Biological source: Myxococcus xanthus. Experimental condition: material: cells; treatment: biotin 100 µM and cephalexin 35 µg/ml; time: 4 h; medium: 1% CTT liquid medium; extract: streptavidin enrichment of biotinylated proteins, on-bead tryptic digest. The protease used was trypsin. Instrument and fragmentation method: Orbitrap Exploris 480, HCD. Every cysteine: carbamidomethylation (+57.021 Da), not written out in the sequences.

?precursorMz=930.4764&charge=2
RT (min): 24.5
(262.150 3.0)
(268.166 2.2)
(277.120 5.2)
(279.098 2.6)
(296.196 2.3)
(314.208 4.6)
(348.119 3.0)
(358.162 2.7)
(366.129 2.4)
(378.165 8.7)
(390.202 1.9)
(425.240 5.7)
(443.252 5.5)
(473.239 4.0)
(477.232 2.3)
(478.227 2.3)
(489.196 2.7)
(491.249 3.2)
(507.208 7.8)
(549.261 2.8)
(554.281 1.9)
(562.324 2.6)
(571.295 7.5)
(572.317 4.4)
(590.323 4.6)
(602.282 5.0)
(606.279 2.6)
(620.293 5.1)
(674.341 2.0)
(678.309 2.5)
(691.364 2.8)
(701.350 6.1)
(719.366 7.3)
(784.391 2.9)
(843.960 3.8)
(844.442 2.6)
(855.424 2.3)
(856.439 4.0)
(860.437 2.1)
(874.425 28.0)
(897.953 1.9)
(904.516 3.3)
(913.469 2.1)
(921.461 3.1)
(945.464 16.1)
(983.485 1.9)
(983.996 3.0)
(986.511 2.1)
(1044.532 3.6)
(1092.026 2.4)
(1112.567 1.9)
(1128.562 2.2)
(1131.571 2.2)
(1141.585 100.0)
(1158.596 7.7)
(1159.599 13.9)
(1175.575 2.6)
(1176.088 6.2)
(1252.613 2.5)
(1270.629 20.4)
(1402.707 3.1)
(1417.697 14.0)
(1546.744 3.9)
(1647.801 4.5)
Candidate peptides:
* LVTEFEPVAPVEASESR (confidence 99%)
Molecular formula: C82H130N20O29; Calculated mass: 1858.9313 Da; Cleavages seen: 12 of 16
Explained peaks:
1141.585	y11
874.425	y8
1270.629	y12
945.464	y9
1417.697	y13
378.165	TEF internal
507.208	TEFE internal
571.295	y11++
719.366	b6
701.350	b6-H2O
425.240	b4-H2O
443.252	b4
277.120	EF internal
590.323	b5
314.208	b3
1647.801	y15
572.317	b5-H2O
473.239	y9++
1546.744	y14
1044.532	y10
921.461	precursor-H2O++
262.150	y2
549.261	y5
691.364	a6
562.324	a5
1252.613	y12-H2O
678.309	y6
296.196	b3-H2O
477.232	VTEF internal
478.227	y4
268.166	PVA internal
986.511	b9